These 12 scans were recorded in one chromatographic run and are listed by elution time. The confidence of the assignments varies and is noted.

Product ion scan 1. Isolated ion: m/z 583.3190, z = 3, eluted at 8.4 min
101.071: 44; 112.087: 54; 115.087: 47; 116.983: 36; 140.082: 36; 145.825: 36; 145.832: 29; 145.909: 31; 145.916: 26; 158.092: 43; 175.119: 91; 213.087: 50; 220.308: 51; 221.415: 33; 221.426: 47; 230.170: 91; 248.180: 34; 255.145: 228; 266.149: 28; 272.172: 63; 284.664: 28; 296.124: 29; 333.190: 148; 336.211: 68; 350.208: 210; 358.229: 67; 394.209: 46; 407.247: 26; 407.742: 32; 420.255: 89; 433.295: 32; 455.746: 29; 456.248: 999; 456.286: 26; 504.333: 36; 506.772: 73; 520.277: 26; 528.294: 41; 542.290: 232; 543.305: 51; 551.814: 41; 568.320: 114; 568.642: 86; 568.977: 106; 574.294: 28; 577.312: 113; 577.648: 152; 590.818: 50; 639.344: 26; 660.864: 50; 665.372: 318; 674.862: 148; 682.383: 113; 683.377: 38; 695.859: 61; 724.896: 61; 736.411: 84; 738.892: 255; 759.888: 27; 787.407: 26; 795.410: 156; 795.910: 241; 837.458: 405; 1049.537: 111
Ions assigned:
- 175.119: y1 +R
- 272.172: y2 +P
- 568.320: y5 +PAQ
- 284.664: y5++
- 665.372: y6 +P
- 333.190: y6++
- 736.411: y7 +A
- 837.458: y8 +T
- 1049.537: y10 +PD
- 695.859: y13++ +GQR
- 358.229: b1 +[+229.1629]-Q
- 543.305: b3 +GQ
- 350.208: b4++ +R
- 456.248: b6++ +PD
- 506.772: b7++ +T
- 542.290: b8++ +A
- 590.818: b9++ +P
- 639.344: b10++ +P
- 674.862: b11++ +A
- 738.892: b12++ +Q
- 158.092: y1-NH3
- 255.145: y2-NH3
- 682.383: b4-NH3
- 577.312: precursor-H2O+++
- 577.648: precursor-NH3+++
- 213.087: PD internal
- 266.149: APP internal
- 394.209: PPAQ internal
- 101.071: imm Q
- 112.087: imm R-NH3
- 230.170: tag ion
Best candidate: [+229.1629]-QGQRPDTAPPAQPR
Certainty: 99%
Peptide ends: one end was not made by the enzyme

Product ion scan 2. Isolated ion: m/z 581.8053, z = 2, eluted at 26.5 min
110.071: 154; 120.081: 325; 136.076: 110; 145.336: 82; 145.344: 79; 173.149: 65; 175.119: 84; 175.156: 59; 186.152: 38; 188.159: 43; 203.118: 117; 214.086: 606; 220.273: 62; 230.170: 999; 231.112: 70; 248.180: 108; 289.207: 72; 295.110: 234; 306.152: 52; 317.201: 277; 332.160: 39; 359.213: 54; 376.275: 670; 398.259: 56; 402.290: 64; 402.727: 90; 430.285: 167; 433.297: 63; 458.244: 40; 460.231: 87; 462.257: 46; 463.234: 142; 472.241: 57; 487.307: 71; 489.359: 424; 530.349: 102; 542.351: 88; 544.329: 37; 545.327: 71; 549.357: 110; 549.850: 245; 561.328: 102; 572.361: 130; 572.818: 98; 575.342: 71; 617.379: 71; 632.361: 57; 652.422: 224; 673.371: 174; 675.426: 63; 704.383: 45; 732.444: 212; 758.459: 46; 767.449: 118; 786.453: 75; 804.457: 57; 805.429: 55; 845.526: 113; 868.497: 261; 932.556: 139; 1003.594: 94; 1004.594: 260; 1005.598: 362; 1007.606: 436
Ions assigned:
- 376.275: y1 +K[+229.1629]
- 489.359: y2 +L
- 652.422: y3 +Y
- 767.449: y4 +D
- 868.497: y5 +T
- 295.110: b2 +FM[+15.9949]
- 231.112: b2-CH4SO
- 332.160: b3-CH4SO
- 120.081: imm F
- 136.076: imm Y
- 230.170: tag ion
Best candidate: FM[+15.9949]TDYLK[+229.1629]
Certainty: 99%
Taxon: Oceanidesulfovibrio marinus

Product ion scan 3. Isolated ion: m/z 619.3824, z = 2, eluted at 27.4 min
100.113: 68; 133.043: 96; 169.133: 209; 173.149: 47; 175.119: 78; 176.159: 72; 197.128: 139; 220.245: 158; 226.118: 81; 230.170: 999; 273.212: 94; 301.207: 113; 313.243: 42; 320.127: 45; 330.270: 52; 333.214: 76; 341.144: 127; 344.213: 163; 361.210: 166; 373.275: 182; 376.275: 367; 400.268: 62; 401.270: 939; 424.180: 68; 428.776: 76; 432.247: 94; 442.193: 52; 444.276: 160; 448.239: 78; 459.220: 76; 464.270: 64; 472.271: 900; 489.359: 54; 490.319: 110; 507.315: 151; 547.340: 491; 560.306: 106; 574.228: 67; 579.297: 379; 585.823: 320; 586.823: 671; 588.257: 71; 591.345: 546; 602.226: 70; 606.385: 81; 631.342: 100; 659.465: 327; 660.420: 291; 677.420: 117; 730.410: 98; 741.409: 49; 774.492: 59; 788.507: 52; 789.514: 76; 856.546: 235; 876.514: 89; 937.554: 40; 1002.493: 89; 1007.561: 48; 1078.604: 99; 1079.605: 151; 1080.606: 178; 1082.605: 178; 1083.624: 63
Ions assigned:
- 376.275: y1 +K[+229.1629]
- 489.359: y2 +I
- 659.465: y4 +AV
- 774.492: y5 +N[+0.9840]
- 937.554: y6 +Y
- 301.207: b1 +[+229.1629]-A
- 464.270: b2 +Y
- 579.297: b3 +N[+0.9840]
- 273.212: a1
- 230.170: tag ion
Best candidate: [+229.1629]-AYN[+0.9840]AVIK[+229.1629]
Certainty: 60%

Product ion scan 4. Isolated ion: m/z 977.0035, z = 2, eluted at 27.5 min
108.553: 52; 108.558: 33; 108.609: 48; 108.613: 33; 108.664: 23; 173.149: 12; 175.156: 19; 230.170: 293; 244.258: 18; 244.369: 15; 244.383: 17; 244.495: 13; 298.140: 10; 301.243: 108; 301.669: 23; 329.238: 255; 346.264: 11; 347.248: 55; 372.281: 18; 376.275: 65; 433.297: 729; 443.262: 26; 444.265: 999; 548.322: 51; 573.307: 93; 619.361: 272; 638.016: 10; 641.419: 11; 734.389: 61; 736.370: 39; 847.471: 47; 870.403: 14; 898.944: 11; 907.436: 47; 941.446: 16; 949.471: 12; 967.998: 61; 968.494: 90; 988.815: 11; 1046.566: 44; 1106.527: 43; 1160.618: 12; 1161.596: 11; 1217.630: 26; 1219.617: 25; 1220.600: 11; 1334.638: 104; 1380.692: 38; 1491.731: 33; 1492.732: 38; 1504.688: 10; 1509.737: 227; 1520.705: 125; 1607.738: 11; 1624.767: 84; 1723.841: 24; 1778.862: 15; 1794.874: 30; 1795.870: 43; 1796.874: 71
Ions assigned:
- 376.275: y1 +K[+229.1629]
- 433.297: y2 +G
- 548.322: y3 +D
- 619.361: y4 +A
- 734.389: y5 +D
- 847.471: y6 +L
- 1046.566: y8 +AQ
- 1160.618: y9 +N
- 1217.630: y10 +G
- 1380.692: y11 +Y
- 1509.737: y12 +E
- 1624.767: y13 +N[+0.9840]
- 329.238: b1 +[+229.1629]-V
- 444.265: b2 +N[+0.9840]
- 573.307: b3 +E
- 736.370: b4 +Y
- 907.436: b6 +GN
- 1106.527: b8 +AQ
- 1219.617: b9 +L
- 1334.638: b10 +D
- 1520.705: b12 +AD
- 1491.731: y12-H2O
- 1607.738: y13-NH3
- 301.243: a1
- 967.998: precursor-H2O++
- 968.494: precursor-NH3++
- 230.170: tag ion
- 1492.732: y12-H2O 13C
Best candidate: [+229.1629]-VN[+0.9840]EYGNAQLDADGK[+229.1629]
Certainty: 99%

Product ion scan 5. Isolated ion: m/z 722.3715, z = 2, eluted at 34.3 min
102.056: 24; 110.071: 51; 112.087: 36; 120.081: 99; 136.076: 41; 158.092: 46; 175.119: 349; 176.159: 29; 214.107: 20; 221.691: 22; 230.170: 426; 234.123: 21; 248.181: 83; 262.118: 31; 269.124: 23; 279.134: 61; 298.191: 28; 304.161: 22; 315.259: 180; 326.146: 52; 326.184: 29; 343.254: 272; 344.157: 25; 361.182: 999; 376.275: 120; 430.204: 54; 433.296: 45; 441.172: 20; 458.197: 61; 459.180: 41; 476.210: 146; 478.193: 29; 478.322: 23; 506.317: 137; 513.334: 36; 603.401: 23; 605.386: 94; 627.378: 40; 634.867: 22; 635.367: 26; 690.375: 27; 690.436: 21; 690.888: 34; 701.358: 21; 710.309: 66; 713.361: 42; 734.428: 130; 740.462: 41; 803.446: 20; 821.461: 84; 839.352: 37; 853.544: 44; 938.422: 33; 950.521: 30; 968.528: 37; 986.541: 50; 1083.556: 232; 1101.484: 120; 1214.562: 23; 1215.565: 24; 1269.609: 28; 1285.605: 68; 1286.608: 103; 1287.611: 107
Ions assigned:
- 175.119: y1 +R
- 304.161: y2 +E
- 361.182: y3 +G
- 476.210: y4 +N[+0.9840]
- 710.309: y6 +SF
- 839.352: y7 +E
- 938.422: y8 +V
- 1101.484: y9 +Y
- 343.254: b1 +[+229.1629]-I
- 506.317: b2 +Y
- 605.386: b3 +V
- 734.428: b4 +E
- 821.461: b5 +S
- 968.528: b6 +F
- 1083.556: b7 +N[+0.9840]
- 1269.609: b9 +GE
- 158.092: y1-NH3
- 344.157: y3-NH3
- 458.197: y4-H2O
- 459.180: y4-NH3
- 803.446: b5-H2O
- 950.521: b6-H2O
- 315.259: a1
- 478.322: a2
- 713.361: precursor-H2O++
- 102.056: imm E
- 112.087: imm R-NH3
- 120.081: imm F
- 136.076: imm Y
- 230.170: tag ion
Best candidate: [+229.1629]-IYVESFN[+0.9840]GER
Certainty: 99%

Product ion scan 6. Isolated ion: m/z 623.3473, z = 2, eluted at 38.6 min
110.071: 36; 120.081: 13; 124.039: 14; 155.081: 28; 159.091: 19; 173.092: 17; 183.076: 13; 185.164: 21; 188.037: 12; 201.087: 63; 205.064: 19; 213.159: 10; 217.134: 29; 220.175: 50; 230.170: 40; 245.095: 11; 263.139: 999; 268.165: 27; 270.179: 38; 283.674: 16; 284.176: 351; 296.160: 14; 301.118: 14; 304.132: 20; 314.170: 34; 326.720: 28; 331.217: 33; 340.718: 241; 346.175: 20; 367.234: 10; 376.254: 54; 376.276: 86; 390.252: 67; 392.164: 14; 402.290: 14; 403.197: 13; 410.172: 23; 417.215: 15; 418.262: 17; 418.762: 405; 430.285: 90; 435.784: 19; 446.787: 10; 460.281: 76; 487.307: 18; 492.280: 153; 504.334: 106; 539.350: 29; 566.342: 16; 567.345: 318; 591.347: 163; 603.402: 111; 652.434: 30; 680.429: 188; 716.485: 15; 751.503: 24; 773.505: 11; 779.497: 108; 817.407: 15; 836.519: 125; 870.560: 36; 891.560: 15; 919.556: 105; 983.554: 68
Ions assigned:
- 263.139: y2 +PF
- 410.172: y3 +M[+15.9949]
- 331.217: b1 +[+229.1629]-T
- 430.285: b2 +V
- 567.345: b3 +H
- 680.429: b4 +L
- 340.718: b4++
- 779.497: b5 +V
- 390.252: b5++
- 836.519: b6 +G
- 418.762: b6++
- 983.554: b7 +M[+15.9949]
- 492.280: b7++
- 346.175: y3-CH4SO
- 392.164: y3-H2O
- 403.197: y4-CH4SO
- 919.556: b7-CH4SO
- 402.290: a2
- 539.350: a3
- 652.434: a4
- 751.503: a5
- 591.347: precursor-CH4SO++
- 185.164: LV-CO internal
- 205.064: GM[+15.9949] internal
- 213.159: LV internal
- 245.095: M[+15.9949]P internal
- 270.179: LVG internal
- 304.132: VGM[+15.9949] internal
- 417.215: LVGM[+15.9949] internal
- 110.071: imm H
- 120.081: imm F
- 230.170: tag ion
Best candidate: [+229.1629]-TVHLVGM[+15.9949]PF
Certainty: 99%
Taxon: Oceanidesulfovibrio marinus
Peptide ends: one end was not made by the enzyme

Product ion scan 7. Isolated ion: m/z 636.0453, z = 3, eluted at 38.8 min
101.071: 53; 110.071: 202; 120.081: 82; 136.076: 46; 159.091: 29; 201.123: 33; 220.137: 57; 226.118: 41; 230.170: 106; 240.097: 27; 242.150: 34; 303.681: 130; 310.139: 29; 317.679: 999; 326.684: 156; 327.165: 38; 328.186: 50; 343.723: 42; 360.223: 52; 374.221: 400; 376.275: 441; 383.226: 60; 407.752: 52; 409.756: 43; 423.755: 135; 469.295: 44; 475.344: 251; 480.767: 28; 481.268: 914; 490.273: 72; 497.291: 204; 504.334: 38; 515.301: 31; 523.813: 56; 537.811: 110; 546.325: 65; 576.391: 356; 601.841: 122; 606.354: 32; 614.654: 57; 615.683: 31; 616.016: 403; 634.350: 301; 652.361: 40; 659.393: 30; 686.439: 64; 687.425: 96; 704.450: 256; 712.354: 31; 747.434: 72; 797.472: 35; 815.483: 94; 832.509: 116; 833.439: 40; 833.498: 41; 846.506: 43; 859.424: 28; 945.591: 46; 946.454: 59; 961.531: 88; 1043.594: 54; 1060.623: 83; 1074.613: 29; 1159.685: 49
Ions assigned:
- 376.275: y1 +K[+229.1629]
- 475.344: y2 +V
- 576.391: y3 +T
- 704.450: y4 +Q
- 832.509: y5 +Q
- 945.591: y6 +L
- 1060.623: y7 +D
- 1159.685: y8 +V
- 497.291: b3 +[+229.1629]-N[-17.0265]GI
- 634.350: b4 +H
- 317.679: b4++
- 747.434: b5 +I
- 374.221: b5++
- 846.506: b6 +V
- 423.755: b6++
- 961.531: b7 +D
- 481.268: b7++
- 1074.613: b8 +L
- 537.811: b8++
- 601.841: b9++ +Q
- 686.439: y4-H2O
- 687.425: y4-NH3
- 343.723: y4-H2O++
- 815.483: y5-NH3
- 407.752: y5-H2O++
- 1043.594: y7-NH3
- 469.295: a3
- 606.354: a4
- 201.123: TV internal
- 242.150: LQ internal
- 328.186: IVD internal
- 101.071: imm Q
- 110.071: imm H
- 230.170: tag ion
Best candidate: [+229.1629]-N[-17.0265]GIHIVDLQQTVK[+229.1629]
Certainty: 70%

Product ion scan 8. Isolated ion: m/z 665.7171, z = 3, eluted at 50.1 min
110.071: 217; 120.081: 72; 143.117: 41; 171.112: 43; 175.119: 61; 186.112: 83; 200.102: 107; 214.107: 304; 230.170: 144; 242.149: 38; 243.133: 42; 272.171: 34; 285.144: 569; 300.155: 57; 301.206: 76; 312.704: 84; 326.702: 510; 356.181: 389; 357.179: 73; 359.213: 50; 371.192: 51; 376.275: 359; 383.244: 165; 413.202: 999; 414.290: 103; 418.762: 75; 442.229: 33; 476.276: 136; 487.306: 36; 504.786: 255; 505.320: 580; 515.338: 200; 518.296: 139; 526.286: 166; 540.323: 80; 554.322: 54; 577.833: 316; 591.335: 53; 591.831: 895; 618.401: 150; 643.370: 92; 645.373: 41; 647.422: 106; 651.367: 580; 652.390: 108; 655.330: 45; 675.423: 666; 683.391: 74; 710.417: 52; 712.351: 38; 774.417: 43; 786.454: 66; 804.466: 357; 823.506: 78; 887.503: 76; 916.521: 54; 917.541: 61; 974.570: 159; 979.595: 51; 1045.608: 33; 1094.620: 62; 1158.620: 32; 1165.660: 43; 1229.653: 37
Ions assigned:
- 175.119: y1 +R
- 272.171: y2 +P
- 645.373: y5 +LM[+15.9949]L
- 774.417: y6 +E
- 887.503: y7 +L
- 1158.620: y10 +DGV
- 1229.653: y11 +A
- 515.338: b3 +[+229.1629]-ITA
- 652.390: b4 +H
- 326.702: b4++
- 383.244: b5++ +L
- 418.762: b6++ +A
- 476.276: b7++ +D
- 504.786: b8++ +G
- 554.322: b9++ +V
- 710.417: y6-CH4SO
- 823.506: y7-CH4SO
- 979.595: y9-CH4SO
- 1094.620: y10-CH4SO
- 1165.660: y11-CH4SO
- 110.071: imm H
- 230.170: tag ion
Best candidate: [+229.1629]-ITAHLADGVLELM[+15.9949]LPR with an M+1 precursor
Certainty: 99%
Taxon: Oceanidesulfovibrio marinus

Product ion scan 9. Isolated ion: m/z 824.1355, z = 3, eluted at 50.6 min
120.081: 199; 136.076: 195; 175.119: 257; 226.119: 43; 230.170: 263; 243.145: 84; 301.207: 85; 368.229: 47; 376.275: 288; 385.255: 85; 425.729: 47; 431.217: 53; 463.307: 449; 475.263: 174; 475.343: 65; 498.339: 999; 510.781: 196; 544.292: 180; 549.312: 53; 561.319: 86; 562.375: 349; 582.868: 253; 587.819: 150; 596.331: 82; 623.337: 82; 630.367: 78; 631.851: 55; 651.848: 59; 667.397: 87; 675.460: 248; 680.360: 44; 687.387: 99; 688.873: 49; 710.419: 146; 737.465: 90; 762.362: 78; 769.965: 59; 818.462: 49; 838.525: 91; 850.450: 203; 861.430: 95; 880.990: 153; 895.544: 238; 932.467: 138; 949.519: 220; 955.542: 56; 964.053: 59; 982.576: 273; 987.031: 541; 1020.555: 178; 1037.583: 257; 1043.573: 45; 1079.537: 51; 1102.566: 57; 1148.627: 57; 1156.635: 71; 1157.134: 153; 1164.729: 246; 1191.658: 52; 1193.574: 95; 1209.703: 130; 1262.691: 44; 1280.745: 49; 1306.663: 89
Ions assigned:
- 175.119: y1 +R
- 385.255: y3 +PI
- 498.339: y4 +L
- 710.419: y6 +PD
- 1164.729: y8 +PK[+229.1629]
- 582.868: y8++
- 769.965: y12++
- 964.053: y15++ +W[+31.9898]VA
- 301.207: b1 +[+229.1629]-A
- 544.292: b3 +QD
- 762.362: b4 +W[+31.9898]
- 861.430: b5 +V
- 932.467: b6 +A
- 1079.537: b7 +F
- 1193.574: b9 +GG
- 1306.663: b10 +L
- 880.990: b12++ +PK[+229.1629]
- 987.031: b14++ +PD
- 1043.573: b15++ +L
- 368.229: y3-NH3
- 955.542: y15-NH3++
- 818.462: precursor-NH3+++
- 667.397: PK[+229.1629]PD internal
- 120.081: imm F
- 230.170: tag ion
Best candidate: [+229.1629]-AQDW[+31.9898]VAFGGLPK[+229.1629]PDLPIR
Certainty: 90%

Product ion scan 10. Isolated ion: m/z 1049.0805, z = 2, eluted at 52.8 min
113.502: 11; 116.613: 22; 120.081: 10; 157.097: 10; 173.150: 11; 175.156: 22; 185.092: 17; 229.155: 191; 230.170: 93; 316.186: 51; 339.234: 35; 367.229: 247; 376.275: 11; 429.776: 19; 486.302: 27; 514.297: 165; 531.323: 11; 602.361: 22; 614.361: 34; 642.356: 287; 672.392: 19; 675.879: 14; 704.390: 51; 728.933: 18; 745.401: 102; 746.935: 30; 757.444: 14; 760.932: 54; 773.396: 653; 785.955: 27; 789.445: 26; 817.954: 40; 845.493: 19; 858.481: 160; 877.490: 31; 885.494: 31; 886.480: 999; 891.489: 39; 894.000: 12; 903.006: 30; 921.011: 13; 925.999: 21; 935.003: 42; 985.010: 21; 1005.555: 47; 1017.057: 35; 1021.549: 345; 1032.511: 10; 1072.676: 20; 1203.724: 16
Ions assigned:
- 229.155: y2 +PL
- 316.186: y3 +S
- 1072.676: b6
- 1203.724: b7 +M
- 675.879: b8++ +M[+15.9949]
- 704.390: b9++ +G
- 760.932: b10++ +I
- 789.445: b11++ +G
- 817.954: b12++ +G
- 891.489: b13++ +F
- 935.003: b14++ +S
- 925.999: b14-H2O++
- 120.081: imm F
- 230.170: tag ion
Best candidate: [+229.1629]-VK[+229.1629]GDTIMM[+15.9949]GIGGFSPL
Certainty: 90%
Taxon: Oceanidesulfovibrio marinus
Peptide ends: one end was not made by the enzyme

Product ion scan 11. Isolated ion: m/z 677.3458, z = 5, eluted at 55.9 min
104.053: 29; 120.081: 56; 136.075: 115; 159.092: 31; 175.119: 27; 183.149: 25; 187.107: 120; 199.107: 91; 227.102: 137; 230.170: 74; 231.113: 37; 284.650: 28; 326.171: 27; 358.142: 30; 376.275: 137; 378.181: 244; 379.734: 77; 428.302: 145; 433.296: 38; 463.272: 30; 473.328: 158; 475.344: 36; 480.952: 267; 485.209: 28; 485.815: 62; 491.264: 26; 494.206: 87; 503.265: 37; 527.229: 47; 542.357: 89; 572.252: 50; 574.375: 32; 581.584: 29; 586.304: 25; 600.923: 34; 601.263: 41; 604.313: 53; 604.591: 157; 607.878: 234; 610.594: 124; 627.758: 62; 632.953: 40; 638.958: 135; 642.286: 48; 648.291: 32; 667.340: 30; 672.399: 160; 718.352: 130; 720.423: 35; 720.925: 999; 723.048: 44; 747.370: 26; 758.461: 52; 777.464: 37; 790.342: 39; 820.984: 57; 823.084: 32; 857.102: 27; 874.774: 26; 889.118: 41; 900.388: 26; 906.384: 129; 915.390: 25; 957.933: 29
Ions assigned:
- 376.275: y1 +K[+229.1629]
- 473.328: y2 +P
- 428.302: y5++ +ILR
- 485.815: y6++ +D
- 542.357: y7++ +I
- 607.878: y8++ +M
- 672.399: y9++ +E
- 720.925: y10++ +P
- 480.952: y10+++
- 777.464: y11++ +L
- 820.984: y12++ +S
- 823.084: y19+++
- 889.118: y21+++ +PT
- 503.265: b3 +[+229.1629]-EGS
- 604.313: b4 +T
- 718.352: b5 +N
- 586.304: b4-H2O
- 199.107: PT internal
- 227.102: PE internal
- 326.171: PEV internal
- 358.142: PEM internal
- 104.053: imm M
- 136.075: imm Y
- 230.170: tag ion
Best candidate: [+229.1629]-EGSTNPTGQDPEVYSLPEMIDILRPK[+229.1629] with a calcium ion in place of two protons (+37.947 Da); the site is not settled
Certainty: 90%

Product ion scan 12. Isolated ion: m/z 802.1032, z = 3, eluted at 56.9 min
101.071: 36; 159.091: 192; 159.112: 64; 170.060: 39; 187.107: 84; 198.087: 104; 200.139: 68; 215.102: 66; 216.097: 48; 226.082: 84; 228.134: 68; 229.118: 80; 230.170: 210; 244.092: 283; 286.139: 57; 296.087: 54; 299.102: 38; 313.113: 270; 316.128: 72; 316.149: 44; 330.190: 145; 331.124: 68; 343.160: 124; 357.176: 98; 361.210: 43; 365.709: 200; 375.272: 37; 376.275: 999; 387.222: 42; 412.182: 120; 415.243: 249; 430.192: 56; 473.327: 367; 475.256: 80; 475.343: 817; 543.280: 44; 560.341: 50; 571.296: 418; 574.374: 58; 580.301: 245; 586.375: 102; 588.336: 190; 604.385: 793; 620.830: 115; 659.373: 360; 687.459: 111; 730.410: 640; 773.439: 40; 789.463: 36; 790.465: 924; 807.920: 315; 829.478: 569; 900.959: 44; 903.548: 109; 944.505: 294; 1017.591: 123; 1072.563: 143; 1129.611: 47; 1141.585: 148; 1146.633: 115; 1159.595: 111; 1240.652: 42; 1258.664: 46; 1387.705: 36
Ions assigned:
- 376.275: y1 +K[+229.1629]
- 475.343: y2 +V
- 604.385: y3 +E
- 790.465: y4 +W
- 903.548: y5 +L
- 1017.591: y6 +N
- 1146.633: y7 +E
- 361.210: b1 +[+229.1629]-M
- 475.256: b2 +N
- 588.336: b3 +I
- 659.373: b4 +A
- 730.410: b5 +A
- 829.478: b6 +V
- 944.505: b7 +D
- 1072.563: b8 +Q
- 1159.595: b9 +S
- 1258.664: b10 +V
- 1387.705: b11 +E
- 586.375: y3-H2O
- 773.439: y4-NH3
- 387.222: y4-NH3++
- 1129.611: y7-NH3
- 1141.585: b9-H2O
- 1240.652: b10-H2O
- 560.341: a3
- 159.112: SV-CO internal
- 187.107: SV internal
- 198.087: QS-H2O internal
- 200.139: NI-CO internal
- 215.102: VD internal
- 216.097: QS internal
- 228.134: NI internal
- 229.118: VE internal
- 244.092: DQ internal
- 286.139: AVD internal
- 313.113: DQS-H2O internal
- 316.128: WE internal
- 316.149: SVE internal
- 331.124: DQS internal
- 343.160: VDQ internal
- 357.176: ENL internal
- 430.192: VDQS internal
- 101.071: imm Q
- 159.091: imm W
- 230.170: tag ion
Best candidate: [+229.1629]-MNIAAVDQSVENLWEVK[+229.1629]
Certainty: 99%
Taxon: Oceanidesulfovibrio marinus
Peptide ends: one end was not made by the enzyme

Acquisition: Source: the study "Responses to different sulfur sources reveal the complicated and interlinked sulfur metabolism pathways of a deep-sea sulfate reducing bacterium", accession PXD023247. Taxon: Oceanidesulfovibrio marinus. Conditions of this sample: run type: fraction series; strain: CS1; material: cells. Digestion was done with trypsin. Instrument and fragmentation method: Q Exactive Plus, HCD.